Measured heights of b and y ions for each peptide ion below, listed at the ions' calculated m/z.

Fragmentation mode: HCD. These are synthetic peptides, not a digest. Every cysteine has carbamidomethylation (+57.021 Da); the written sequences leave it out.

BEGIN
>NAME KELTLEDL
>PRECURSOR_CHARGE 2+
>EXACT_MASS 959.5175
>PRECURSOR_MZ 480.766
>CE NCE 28
132.102(65) (y_1)
247.129(63) (y_2)
258.145(4) (b_2)
357.705(3) (b_6^2+)
371.229(16) (b_3)
376.171(6) (y_3)
415.219(6) (b_7^2+)
472.277(15) (b_4)
489.255(3) (y_4)
585.361(29) (b_5)
590.303(2) (y_5)
714.403(40) (b_6)
829.430(100) (b_7)
END

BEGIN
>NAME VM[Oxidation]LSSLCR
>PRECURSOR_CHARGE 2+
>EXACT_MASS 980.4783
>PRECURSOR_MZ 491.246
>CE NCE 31
175.119(5) (y_1)
247.111(27) (b_2)
335.150(4) (y_2)
360.195(4) (b_3)
441.712(7) (y_7^2+)
447.227(1) (b_4)
448.234(4) (y_3)
535.266(14) (y_4)
622.298(50) (y_5)
735.382(100) (y_6)
882.417(9) (y_7)
END

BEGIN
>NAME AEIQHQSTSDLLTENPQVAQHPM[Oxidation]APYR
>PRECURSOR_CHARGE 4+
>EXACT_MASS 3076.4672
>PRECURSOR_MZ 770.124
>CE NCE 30
175.119(14) (y_1)
201.087(14) (b_2)
338.182(4) (y_2)
375.684(5) (y_6^2+)
435.235(11) (y_3)
444.213(5) (y_7^2+)
470.903(29) (y_12^3+)
506.272(7) (y_4)
543.761(7) (y_9^2+)
549.247(38) (b_10^2+)
579.289(12) (b_5)
593.295(21) (y_10^2+)
605.789(19) (b_11^2+)
657.325(15) (y_11^2+)
662.331(8) (b_12^2+)
699.346(7) (y_18^3+)
705.851(100) (y_12^2+)
707.347(23) (b_6)
712.854(14) (b_13^2+)
750.360(49) (y_6)
762.872(38) (y_13^2+)
794.379(11) (b_7)
827.394(19) (y_14^2+)
877.918(34) (y_15^2+)
879.422(10) (y_23^3+)
887.419(20) (y_7)
934.460(11) (y_16^2+)
1015.478(10) (y_8)
1086.515(17) (y_9)
1097.486(43) (b_10)
1185.583(9) (y_10)
1210.570(29) (b_11)
1323.654(10) (b_12)
END

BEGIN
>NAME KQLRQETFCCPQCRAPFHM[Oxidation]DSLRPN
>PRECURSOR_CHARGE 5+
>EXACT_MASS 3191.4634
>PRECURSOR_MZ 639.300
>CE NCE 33
133.061(94) (y_1)
230.114(51) (y_2)
257.161(5) (b_2)
386.215(13) (y_3)
392.227(7) (b_6^2+)
424.700(10) (y_7^2+)
442.751(14) (b_7^2+)
493.230(25) (y_8^2+)
499.299(15) (y_4)
516.285(16) (b_8^2+)
586.331(79) (y_5)
596.301(27) (b_9^2+)
614.623(14) (y_15^3+)
615.290(16) (y_10^2+)
631.627(17) (b_14^3+)
655.306(49) (b_15^3+)
667.966(7) (y_16^3+)
676.316(22) (b_10^2+)
687.657(14) (b_16^3+)
701.358(100) (y_6)
736.680(17) (b_17^3+)
831.378(9) (b_19^3+)
848.393(35) (y_7)
921.430(28) (y_15^2+)
982.456(18) (b_15^2+)
END

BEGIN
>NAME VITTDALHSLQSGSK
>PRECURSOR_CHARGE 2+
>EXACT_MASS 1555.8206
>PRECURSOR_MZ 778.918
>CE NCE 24
147.113(8) (y_1)
213.160(21) (b_2)
234.145(5) (y_2)
291.166(5) (y_3)
314.207(7) (b_3)
378.198(11) (y_4)
422.220(2) (y_8^2+)
506.257(6) (y_5)
530.282(6) (b_5)
571.794(3) (y_11^2+)
601.319(11) (b_6)
619.341(8) (y_6)
622.318(20) (y_12^2+)
672.841(100) (y_13^2+)
706.373(33) (y_7)
714.403(8) (b_7)
729.383(15) (y_14^2+)
843.432(38) (y_8)
851.462(18) (b_8)
938.494(4) (b_9)
956.516(14) (y_9)
1027.553(16) (y_10)
1051.578(3) (b_10)
1142.580(13) (y_11)
1179.637(9) (b_11)
1243.628(12) (y_12)
1266.669(3) (b_12)
1323.690(4) (b_13)
1344.675(32) (y_13)
1410.722(4) (b_14)
END

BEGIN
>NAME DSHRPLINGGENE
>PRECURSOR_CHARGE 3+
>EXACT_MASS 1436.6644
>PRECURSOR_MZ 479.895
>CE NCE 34
148.060(100) (y_1)
203.066(11) (b_2)
248.617(2) (b_4^2+)
262.103(7) (y_2)
297.143(3) (b_5^2+)
340.125(11) (b_3)
353.685(33) (b_6^2+)
410.227(27) (b_7^2+)
467.249(55) (b_8^2+)
495.759(68) (b_9^2+)
524.270(75) (b_10^2+)
588.791(31) (b_11^2+)
618.310(2) (y_11^2+)
645.813(6) (b_12^2+)
706.363(19) (b_6)
819.447(18) (b_7)
933.490(6) (b_8)
990.512(2) (b_9)
1047.533(7) (b_10)
1176.576(3) (b_11)
END

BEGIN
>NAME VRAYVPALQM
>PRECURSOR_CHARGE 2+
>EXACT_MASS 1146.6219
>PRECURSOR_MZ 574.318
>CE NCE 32
150.058(10) (y_1)
278.117(13) (y_2)
295.176(3) (b_5^2+)
343.703(14) (b_6^2+)
379.221(6) (b_7^2+)
391.201(3) (y_3)
435.763(2) (b_8^2+)
490.277(5) (b_4)
559.291(8) (y_5)
589.346(50) (b_5)
658.359(2) (y_6)
686.398(3) (b_6)
757.436(100) (b_7)
870.520(65) (b_8)
998.578(10) (b_9)
END

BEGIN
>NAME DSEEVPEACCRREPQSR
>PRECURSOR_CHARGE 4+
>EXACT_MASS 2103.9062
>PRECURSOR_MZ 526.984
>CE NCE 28
175.119(2) (y_1)
203.066(8) (b_2)
332.109(3) (b_3)
440.540(4) (y_10^3+)
461.151(6) (b_4)
483.554(1) (y_11^3+)
487.262(1) (y_4)
515.905(100) (y_12^3+)
548.928(37) (y_13^3+)
560.220(1) (b_5)
591.942(66) (y_14^3+)
616.305(1) (y_5)
634.956(57) (y_15^3+)
660.306(1) (y_10^2+)
663.967(4) (y_16^3+)
773.354(3) (y_12^2+)
END

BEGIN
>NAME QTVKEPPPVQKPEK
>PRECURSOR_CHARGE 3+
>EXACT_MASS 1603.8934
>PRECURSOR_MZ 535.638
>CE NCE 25
147.113(17) (y_1)
230.114(14) (b_2)
315.184(4) (y_5^2+)
342.190(17) (b_6^2+)
373.208(10) (y_3)
390.716(23) (b_7^2+)
413.245(7) (y_7^2+)
439.243(15) (b_8^2+)
461.771(16) (y_8^2+)
488.777(9) (b_9^2+)
501.303(12) (y_4)
510.298(84) (y_9^2+)
574.819(5) (y_10^2+)
586.320(7) (b_5)
629.362(47) (y_5)
638.867(16) (y_11^2+)
683.372(19) (b_6)
688.401(24) (y_12^2+)
728.430(25) (y_6)
729.901(13) (b_13^2+)
738.925(10) (y_13^2+)
825.483(100) (y_7)
922.536(12) (y_8)
1019.588(7) (y_9)
END

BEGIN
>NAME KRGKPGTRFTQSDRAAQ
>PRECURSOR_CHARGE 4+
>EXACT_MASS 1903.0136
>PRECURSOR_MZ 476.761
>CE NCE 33
147.076(21) (y_1)
218.114(4) (y_2)
235.664(16) (b_4^2+)
284.190(12) (b_5^2+)
285.203(4) (b_2)
294.519(1) (b_8^3+)
312.701(4) (b_6^2+)
324.159(2) (y_6^2+)
342.225(14) (b_3)
363.224(2) (b_7^2+)
377.224(7) (b_10^3+)
419.911(25) (b_11^3+)
441.275(3) (b_8^2+)
445.252(14) (y_4)
448.921(7) (b_12^3+)
470.320(56) (b_4)
478.908(61) (y_13^3+)
487.264(7) (b_13^3+)
514.809(1) (b_9^2+)
521.606(2) (y_14^3+)
539.297(21) (b_14^3+)
560.279(15) (y_5)
562.976(20) (b_15^3+)
565.333(10) (b_10^2+)
586.655(100) (b_16^3+)
590.297(3) (y_10^2+)
629.362(10) (b_11^2+)
640.821(10) (y_11^2+)
647.311(35) (y_6)
669.331(42) (y_12^2+)
717.858(40) (y_13^2+)
730.392(4) (b_13^2+)
775.369(2) (y_7)
876.417(1) (y_8)
END

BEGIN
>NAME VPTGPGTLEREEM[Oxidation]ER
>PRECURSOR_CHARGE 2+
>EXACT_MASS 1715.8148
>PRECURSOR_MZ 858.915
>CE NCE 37
175.119(100) (y_1)
197.128(25) (b_2)
298.176(4) (b_3)
304.162(14) (y_2)
355.198(11) (b_4)
451.197(10) (y_3)
509.272(3) (b_6)
681.820(6) (y_11^2+)
809.380(35) (y_14^2+)
852.446(6) (b_9)
1137.590(15) (b_11)
1266.632(17) (b_12)
END

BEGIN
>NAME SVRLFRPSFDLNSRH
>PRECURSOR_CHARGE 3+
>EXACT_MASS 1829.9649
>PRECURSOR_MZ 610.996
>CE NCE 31
156.077(100) (y_1)
187.108(6) (b_2)
343.209(5) (b_3)
380.235(17) (b_6^2+)
603.325(56) (b_10^2+)
626.337(24) (y_5)
688.347(9) (y_11^2+)
716.888(10) (b_12^2+)
741.364(5) (y_6)
744.889(10) (y_12^2+)
760.404(9) (b_13^2+)
888.432(5) (y_7)
1072.517(6) (y_9)
END

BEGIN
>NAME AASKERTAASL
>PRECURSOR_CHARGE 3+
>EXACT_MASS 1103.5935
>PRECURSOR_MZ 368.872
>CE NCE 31
132.102(100) (y_1)
143.081(68) (b_2)
219.134(31) (y_2)
230.114(10) (b_3)
322.180(10) (b_6^2+)
372.704(34) (b_7^2+)
408.222(23) (b_8^2+)
443.741(16) (b_9^2+)
487.251(15) (b_5)
487.257(15) (b_10^2+)
744.400(94) (b_7)
815.437(28) (b_8)
886.474(22) (b_9)
END